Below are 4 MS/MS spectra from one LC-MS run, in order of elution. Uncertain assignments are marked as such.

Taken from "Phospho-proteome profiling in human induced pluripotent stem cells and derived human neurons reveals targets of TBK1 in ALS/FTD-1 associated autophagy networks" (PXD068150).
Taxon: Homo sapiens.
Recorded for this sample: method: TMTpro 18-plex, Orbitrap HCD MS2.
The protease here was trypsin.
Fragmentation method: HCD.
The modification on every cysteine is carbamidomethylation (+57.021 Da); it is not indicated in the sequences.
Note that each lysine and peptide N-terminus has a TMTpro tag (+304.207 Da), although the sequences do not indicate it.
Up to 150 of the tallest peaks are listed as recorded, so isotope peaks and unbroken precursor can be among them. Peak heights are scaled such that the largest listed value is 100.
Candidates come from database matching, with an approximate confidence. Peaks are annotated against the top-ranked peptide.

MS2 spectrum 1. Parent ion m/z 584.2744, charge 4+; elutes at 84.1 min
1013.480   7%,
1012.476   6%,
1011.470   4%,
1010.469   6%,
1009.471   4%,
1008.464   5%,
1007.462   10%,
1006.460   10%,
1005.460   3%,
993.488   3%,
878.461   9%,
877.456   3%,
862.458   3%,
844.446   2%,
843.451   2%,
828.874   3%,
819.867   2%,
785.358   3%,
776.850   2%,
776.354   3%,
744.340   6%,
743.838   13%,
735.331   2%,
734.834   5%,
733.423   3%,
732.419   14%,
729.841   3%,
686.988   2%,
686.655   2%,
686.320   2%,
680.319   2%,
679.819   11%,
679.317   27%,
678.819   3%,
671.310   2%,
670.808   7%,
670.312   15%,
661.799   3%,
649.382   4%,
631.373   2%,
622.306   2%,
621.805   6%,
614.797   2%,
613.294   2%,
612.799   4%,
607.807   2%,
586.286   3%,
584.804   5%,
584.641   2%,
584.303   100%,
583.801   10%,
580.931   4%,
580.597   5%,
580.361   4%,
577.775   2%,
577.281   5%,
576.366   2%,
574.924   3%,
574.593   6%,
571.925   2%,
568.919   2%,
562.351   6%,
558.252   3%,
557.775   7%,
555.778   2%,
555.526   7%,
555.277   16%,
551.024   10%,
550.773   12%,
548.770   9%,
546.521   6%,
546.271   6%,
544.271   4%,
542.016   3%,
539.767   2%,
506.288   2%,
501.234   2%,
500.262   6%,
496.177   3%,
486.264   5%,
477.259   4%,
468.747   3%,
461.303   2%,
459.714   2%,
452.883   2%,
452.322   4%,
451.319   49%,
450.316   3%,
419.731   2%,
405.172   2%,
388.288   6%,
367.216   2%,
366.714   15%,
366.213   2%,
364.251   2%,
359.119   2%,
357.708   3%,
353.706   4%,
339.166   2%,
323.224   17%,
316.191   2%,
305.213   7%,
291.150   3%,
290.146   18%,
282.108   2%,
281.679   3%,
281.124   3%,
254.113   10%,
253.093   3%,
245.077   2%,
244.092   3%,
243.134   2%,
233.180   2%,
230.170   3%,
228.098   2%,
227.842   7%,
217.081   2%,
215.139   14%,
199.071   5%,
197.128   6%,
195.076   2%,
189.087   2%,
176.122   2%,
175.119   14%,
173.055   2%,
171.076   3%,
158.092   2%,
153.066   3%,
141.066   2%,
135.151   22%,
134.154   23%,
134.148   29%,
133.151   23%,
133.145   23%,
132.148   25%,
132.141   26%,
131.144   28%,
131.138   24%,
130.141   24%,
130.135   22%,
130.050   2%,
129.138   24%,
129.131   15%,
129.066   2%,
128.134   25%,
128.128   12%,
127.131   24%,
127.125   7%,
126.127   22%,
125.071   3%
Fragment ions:
m/z 451.319: y1 +K
m/z 580.361: y2 +E
m/z 862.458: b5
m/z 500.262: b6++ +H
m/z 557.775: b7++ +D
m/z 586.286: b8++ +G
m/z 621.805: b9++ +A
m/z 679.317: b10++ +D
m/z 743.838: b11++ +E
m/z 562.351: y2-H2O
m/z 281.679: y2-H2O++
m/z 649.382: y3-H3PO4
m/z 844.446: b5-H2O
m/z 548.770: b7-H2O++
m/z 577.281: b8-H2O++
m/z 577.775: b8-NH3++
m/z 612.799: b9-H2O++
m/z 670.312: b10-H2O++
m/z 734.834: b11-H2O++
m/z 785.358: b12-H2O++
m/z 828.874: b13-H3PO4++
m/z 244.092: internal-DGA
m/z 359.119: internal-DGAD
m/z 305.213: whole tag
m/z 126.127: reporter
m/z 127.125: reporter
m/z 127.131: reporter
m/z 128.128: reporter
m/z 128.134: reporter
m/z 129.131: reporter
m/z 129.138: reporter
m/z 130.135: reporter
m/z 130.141: reporter
m/z 131.138: reporter
m/z 131.144: reporter
m/z 132.141: reporter
m/z 132.148: reporter
m/z 133.145: reporter
m/z 133.151: reporter
m/z 134.148: reporter
m/z 134.154: reporter
m/z 135.151: reporter
m/z 452.322: y1 M+1
m/z 622.306: b9++ M+1
m/z 670.808: b10-H2O++ M+1
m/z 671.310: b10-H2O++ M+2
m/z 679.819: b10++ M+1
m/z 680.319: b10++ M+2
m/z 735.331: b11-H2O++ M+1
m/z 744.340: b11++ M+1
Peptide matches:
#1 ELNSNHDGADETS[+79.9663]EK (60%)
#2 ELNSNHDGADET[+79.9663]SEK (35%)
Same sequence; the site is what is uncertain.

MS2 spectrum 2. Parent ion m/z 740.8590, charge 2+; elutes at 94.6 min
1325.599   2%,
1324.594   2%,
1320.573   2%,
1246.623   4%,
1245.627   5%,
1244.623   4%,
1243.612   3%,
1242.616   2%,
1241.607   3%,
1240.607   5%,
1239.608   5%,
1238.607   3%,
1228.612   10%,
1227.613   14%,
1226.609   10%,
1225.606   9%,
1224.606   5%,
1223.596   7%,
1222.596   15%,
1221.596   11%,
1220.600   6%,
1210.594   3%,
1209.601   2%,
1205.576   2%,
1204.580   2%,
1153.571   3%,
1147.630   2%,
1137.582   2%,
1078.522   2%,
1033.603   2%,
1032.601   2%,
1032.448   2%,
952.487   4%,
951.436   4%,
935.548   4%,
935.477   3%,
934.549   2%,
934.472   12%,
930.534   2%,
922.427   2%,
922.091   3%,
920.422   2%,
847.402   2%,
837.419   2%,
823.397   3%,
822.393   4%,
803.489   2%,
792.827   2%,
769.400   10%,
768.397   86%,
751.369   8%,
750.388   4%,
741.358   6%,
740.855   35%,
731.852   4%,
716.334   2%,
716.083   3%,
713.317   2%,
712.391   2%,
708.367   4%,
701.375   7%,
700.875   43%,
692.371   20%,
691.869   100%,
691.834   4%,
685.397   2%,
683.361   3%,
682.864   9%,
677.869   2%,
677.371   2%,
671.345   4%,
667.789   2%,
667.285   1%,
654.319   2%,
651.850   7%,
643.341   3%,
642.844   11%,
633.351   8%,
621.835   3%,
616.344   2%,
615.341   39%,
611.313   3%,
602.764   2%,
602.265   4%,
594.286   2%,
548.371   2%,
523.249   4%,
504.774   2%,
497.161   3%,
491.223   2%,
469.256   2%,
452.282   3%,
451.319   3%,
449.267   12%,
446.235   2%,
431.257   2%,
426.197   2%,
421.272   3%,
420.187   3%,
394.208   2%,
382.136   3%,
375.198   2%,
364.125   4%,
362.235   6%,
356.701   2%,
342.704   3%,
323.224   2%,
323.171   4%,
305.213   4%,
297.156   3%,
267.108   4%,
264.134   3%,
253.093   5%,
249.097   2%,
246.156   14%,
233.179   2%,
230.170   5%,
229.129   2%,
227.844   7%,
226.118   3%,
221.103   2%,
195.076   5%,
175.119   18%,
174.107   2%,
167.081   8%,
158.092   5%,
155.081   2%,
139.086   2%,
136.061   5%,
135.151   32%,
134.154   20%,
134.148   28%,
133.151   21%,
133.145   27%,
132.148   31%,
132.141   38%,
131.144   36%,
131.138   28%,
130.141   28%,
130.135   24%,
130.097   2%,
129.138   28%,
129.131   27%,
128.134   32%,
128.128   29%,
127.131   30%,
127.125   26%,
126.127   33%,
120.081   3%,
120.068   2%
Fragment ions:
m/z 175.119: y1 +R
m/z 246.156: y2 +A
m/z 375.198: y3 +E
m/z 446.235: y4 +A
m/z 671.345: y6 +PQ
m/z 768.397: y7 +P
m/z 1032.448: y9 +PS[+79.9663]
m/z 362.235: b1 +G
m/z 449.267: b2 +S
m/z 713.317: b4 +PS[+79.9663]
m/z 158.092: y1-NH3
m/z 229.129: y2-NH3
m/z 654.319: y6-NH3
m/z 750.388: y7-H2O
m/z 751.369: y7-NH3
m/z 837.419: y8-H3PO4
m/z 934.472: y9-H3PO4
m/z 431.257: b2-H2O
m/z 615.341: b4-H3PO4
m/z 712.391: b5-H3PO4
m/z 1137.582: b9-H3PO4
m/z 421.272: a2
m/z 691.869: parent-H3PO4++
m/z 731.852: parent-H2O++
m/z 740.855: parent++
m/z 226.118: internal-PQ
m/z 297.156: internal-PQA
m/z 323.171: internal-PPQ
m/z 394.208: internal-PPQA
m/z 426.197: internal-PQAE
m/z 523.249: internal-PPQAE
m/z 594.286: internal-PPQAEA
m/z 305.213: whole tag
m/z 126.127: reporter
m/z 127.125: reporter
m/z 127.131: reporter
m/z 128.128: reporter
m/z 128.134: reporter
m/z 129.131: reporter
m/z 129.138: reporter
m/z 130.135: reporter
m/z 130.141: reporter
m/z 131.138: reporter
m/z 131.144: reporter
m/z 132.141: reporter
m/z 132.148: reporter
m/z 133.145: reporter
m/z 133.151: reporter
m/z 134.148: reporter
m/z 134.154: reporter
m/z 135.151: reporter
m/z 616.344: b4-H3PO4 M+1
m/z 692.371: parent-H3PO4++ M+1
m/z 741.358: parent++ M+1
m/z 769.400: y7 M+1
m/z 935.477: y9-H3PO4 M+1
Peptide matches:
#1 GSPS[+79.9663]PPQAEAR (99%)
Molecular formula: C53[13C]7H99N16[15N]2O23P; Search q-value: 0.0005

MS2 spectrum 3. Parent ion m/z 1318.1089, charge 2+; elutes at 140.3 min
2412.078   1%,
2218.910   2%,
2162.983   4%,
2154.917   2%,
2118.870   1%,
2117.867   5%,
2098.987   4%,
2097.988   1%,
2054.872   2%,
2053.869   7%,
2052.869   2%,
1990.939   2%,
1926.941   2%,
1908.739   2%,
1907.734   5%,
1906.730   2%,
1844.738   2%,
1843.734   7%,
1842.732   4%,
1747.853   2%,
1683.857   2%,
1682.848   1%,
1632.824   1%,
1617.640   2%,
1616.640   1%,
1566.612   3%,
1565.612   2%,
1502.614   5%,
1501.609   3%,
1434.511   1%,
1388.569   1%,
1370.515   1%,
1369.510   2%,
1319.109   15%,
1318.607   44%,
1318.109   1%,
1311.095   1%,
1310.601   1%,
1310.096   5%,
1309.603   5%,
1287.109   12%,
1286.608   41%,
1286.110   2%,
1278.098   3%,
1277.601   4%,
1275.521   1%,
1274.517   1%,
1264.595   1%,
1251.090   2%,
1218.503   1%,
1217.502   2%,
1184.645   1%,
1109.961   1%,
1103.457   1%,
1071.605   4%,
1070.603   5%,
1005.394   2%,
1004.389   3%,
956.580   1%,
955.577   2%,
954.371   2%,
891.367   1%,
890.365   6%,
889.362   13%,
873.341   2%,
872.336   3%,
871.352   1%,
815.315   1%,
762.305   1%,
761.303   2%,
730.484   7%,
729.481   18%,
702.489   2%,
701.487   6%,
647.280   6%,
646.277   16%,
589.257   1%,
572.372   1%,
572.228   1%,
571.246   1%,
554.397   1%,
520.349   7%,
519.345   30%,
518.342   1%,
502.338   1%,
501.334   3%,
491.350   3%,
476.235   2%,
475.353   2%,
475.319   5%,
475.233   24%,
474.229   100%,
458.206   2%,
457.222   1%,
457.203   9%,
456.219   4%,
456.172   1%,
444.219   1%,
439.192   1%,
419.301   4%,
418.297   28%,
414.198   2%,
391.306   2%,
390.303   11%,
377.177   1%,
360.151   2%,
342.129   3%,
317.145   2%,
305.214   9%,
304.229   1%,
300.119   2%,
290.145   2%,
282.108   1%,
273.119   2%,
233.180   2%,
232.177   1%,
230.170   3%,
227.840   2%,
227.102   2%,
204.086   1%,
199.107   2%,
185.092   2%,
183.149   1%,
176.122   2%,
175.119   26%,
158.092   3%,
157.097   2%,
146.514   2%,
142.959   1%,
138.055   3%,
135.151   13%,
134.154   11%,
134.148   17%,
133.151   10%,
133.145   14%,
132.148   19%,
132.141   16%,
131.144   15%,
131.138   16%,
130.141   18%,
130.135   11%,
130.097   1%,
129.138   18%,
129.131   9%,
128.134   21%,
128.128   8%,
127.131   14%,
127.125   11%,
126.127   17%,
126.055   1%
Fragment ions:
m/z 175.119: y1 +R
m/z 290.145: y2 +D
m/z 377.177: y3 +S
m/z 474.229: y4 +P
m/z 589.257: y5 +D
m/z 646.277: y6 +G
m/z 761.303: y7 +D
m/z 889.362: y8 +Q
m/z 1004.389: y9 +D
m/z 1103.457: y10 +V
m/z 1217.502: y11 +N
m/z 1565.612: y14 +NSM[+15.9949]
m/z 1906.730: y17 +PED
m/z 418.297: b1 +L
m/z 519.345: b2 +T
m/z 729.481: b4 +PL
m/z 955.577: b6 +PE
m/z 1070.603: b7 +D
m/z 1184.645: b8 +N
m/z 158.092: y1-NH3
m/z 273.119: y2-NH3
m/z 360.151: y3-NH3
m/z 456.219: y4-H2O
m/z 457.203: y4-NH3
m/z 571.246: y5-H2O
m/z 572.228: y5-NH3
m/z 871.352: y8-H2O
m/z 872.336: y8-NH3
m/z 1501.609: y14-CH4SO
m/z 1616.640: y15-CH4SO
m/z 1842.732: y17-CH4SO
m/z 2052.869: y19-CH4SO
m/z 501.334: b2-H2O
m/z 1682.848: b13-CH4SO
m/z 2097.988: b17-CH4SO
m/z 390.303: a1
m/z 491.350: a2
m/z 701.487: a4
m/z 1286.110: parent-CH4SO++
m/z 1309.603: parent-NH3++
m/z 1318.109: parent++
m/z 157.097: internal-PS-CO
m/z 185.092: internal-PS
m/z 199.107: internal-TP
m/z 227.102: internal-PE
m/z 282.108: internal-DPS-H2O
m/z 300.119: internal-DPS
m/z 342.129: internal-PED
m/z 456.172: internal-PEDN
m/z 305.214: whole tag
m/z 126.127: reporter
m/z 127.125: reporter
m/z 127.131: reporter
m/z 128.128: reporter
m/z 128.134: reporter
m/z 129.131: reporter
m/z 129.138: reporter
m/z 130.135: reporter
m/z 130.141: reporter
m/z 131.138: reporter
m/z 131.144: reporter
m/z 132.141: reporter
m/z 132.148: reporter
m/z 133.145: reporter
m/z 133.151: reporter
m/z 134.148: reporter
m/z 134.154: reporter
m/z 135.151: reporter
m/z 176.122: y1 M+1
m/z 391.306: a1 M+1
m/z 419.301: b1 M+1
m/z 457.222: y4-H2O M+1
m/z 458.206: y4-NH3 M+1
m/z 475.233: y4 M+1
m/z 476.235: y4 M+2
m/z 502.338: b2-H2O M+1
m/z 520.349: b2 M+1
m/z 647.280: y6 M+1
m/z 702.489: a4 M+1
m/z 730.484: b4 M+1
m/z 762.305: y7 M+1
m/z 873.341: y8-NH3 M+1
m/z 890.365: y8 M+1
m/z 891.367: y8 M+2
m/z 956.580: b6 M+1
m/z 1005.394: y9 M+1
m/z 1071.605: b7 M+1
m/z 1218.503: y11 M+1
m/z 1310.096: parent-NH3++ M+1
m/z 1310.601: parent-NH3++ M+2
m/z 1311.095: parent-NH3++ M+3
m/z 1502.614: y14-CH4SO M+1
m/z 1566.612: y14 M+1
m/z 1617.640: y15-CH4SO M+1
m/z 1683.857: b13-CH4SO M+1
m/z 1843.734: y17-CH4SO M+1
m/z 1844.738: y17-CH4SO M+2
Peptide matches:
#1 LTPLPEDNSM[+15.9949]NVDQDGDPSDR (99%)
Molecular formula: C101[13C]7H172N28[15N]2O44S; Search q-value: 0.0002

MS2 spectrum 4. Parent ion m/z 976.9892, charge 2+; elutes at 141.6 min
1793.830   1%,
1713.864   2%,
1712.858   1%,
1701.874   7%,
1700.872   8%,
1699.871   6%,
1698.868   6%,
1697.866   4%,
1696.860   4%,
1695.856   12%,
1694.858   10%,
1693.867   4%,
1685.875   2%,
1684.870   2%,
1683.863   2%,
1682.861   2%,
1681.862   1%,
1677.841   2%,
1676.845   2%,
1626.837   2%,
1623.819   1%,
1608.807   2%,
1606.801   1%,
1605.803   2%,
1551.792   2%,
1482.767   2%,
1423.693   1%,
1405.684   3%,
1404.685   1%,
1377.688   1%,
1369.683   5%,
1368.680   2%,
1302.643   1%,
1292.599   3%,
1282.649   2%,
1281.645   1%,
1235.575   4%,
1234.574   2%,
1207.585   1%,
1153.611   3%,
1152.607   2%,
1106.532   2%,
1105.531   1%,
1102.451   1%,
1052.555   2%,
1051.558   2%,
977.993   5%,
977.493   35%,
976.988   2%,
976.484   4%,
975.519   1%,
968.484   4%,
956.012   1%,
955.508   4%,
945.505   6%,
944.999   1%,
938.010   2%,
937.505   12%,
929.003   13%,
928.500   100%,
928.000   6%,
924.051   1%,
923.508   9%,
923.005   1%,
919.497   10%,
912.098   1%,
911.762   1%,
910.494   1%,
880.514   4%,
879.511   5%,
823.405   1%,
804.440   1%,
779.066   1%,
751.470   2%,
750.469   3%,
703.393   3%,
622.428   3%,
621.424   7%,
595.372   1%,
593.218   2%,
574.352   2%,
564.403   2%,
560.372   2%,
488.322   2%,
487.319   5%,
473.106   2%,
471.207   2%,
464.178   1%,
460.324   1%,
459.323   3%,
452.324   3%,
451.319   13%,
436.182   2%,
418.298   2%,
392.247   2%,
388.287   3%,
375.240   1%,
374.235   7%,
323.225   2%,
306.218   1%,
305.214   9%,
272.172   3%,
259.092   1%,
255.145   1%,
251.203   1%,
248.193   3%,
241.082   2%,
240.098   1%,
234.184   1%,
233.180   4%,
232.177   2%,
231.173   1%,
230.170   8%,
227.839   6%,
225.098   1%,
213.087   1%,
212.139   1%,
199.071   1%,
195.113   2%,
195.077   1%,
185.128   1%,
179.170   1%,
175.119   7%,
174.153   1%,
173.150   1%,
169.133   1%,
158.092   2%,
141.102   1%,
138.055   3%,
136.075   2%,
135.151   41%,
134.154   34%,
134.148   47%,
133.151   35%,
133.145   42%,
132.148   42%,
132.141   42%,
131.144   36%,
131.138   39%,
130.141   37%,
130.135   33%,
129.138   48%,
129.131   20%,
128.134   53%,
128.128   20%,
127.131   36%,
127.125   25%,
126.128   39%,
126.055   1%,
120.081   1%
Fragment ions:
m/z 451.319: y1 +K
m/z 564.403: y2 +L
m/z 621.424: y3 +G
m/z 750.469: y4 +E
m/z 879.511: y5 +E
m/z 1051.558: y7 +GD
m/z 1152.607: y8 +T
m/z 1281.645: y9 +E
m/z 1368.680: y10 +S
m/z 487.319: b2-H3PO4
m/z 574.352: b3-H3PO4
m/z 703.393: b4-H3PO4
m/z 804.440: b5-H3PO4
m/z 1105.531: b8-H3PO4
m/z 1234.574: b9-H3PO4
m/z 1404.685: b11-H3PO4
m/z 928.000: parent-H3PO4++
m/z 968.484: parent-NH3++
m/z 976.988: parent++
m/z 305.214: whole tag
m/z 126.128: reporter
m/z 127.125: reporter
m/z 127.131: reporter
m/z 128.128: reporter
m/z 128.134: reporter
m/z 129.131: reporter
m/z 129.138: reporter
m/z 130.135: reporter
m/z 130.141: reporter
m/z 131.138: reporter
m/z 131.144: reporter
m/z 132.141: reporter
m/z 132.148: reporter
m/z 133.145: reporter
m/z 133.151: reporter
m/z 134.148: reporter
m/z 134.154: reporter
m/z 135.151: reporter
m/z 306.218: whole tag M+1
m/z 452.324: y1 M+1
m/z 488.322: b2-H3PO4 M+1
m/z 622.428: y3 M+1
m/z 751.470: y4 M+1
m/z 880.514: y5 M+1
m/z 1282.649: y9 M+1
Peptide matches:
#1 S[+79.9663]ISETGDEEGLK (90%)
#2 SIS[+79.9663]ETGDEEGLK (5%)
Same sequence; the site is what is uncertain.
Molecular formula: C67[13C]14H136N15[15N]4O33P; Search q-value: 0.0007